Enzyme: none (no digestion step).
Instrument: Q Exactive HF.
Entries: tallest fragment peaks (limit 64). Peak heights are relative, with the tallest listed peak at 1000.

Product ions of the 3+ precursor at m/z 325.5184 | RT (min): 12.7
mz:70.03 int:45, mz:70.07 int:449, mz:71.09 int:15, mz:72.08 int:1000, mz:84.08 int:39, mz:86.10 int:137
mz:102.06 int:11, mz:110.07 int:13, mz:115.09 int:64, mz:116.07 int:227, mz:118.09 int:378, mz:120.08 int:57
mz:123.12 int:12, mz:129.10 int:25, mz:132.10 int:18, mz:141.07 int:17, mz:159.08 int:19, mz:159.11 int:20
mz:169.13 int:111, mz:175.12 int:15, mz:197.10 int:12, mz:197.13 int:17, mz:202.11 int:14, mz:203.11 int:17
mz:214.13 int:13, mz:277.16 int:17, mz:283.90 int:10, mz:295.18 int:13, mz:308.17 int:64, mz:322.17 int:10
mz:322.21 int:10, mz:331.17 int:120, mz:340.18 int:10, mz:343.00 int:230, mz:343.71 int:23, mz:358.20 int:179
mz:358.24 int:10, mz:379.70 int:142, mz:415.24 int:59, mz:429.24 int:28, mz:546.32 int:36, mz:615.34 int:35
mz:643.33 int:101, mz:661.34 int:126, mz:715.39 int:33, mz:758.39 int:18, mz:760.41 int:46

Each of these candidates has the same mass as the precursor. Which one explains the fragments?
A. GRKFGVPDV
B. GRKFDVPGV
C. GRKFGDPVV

C - GRKFGDPVV.

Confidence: very likely
Fragment assignments:
72.08,imm V
70.07,imm P
118.09,y1
379.70,b7(2+)
661.34,b6
331.17,b6(2+)
169.13,PV-CO internal
643.33,b6-H2O
120.08,imm F
84.08,imm K-NH3
546.32,b5
429.24,y4
758.39,b7
197.13,PV internal
214.13,b2
197.10,b2-NH3
322.17,b6-H2O(2+)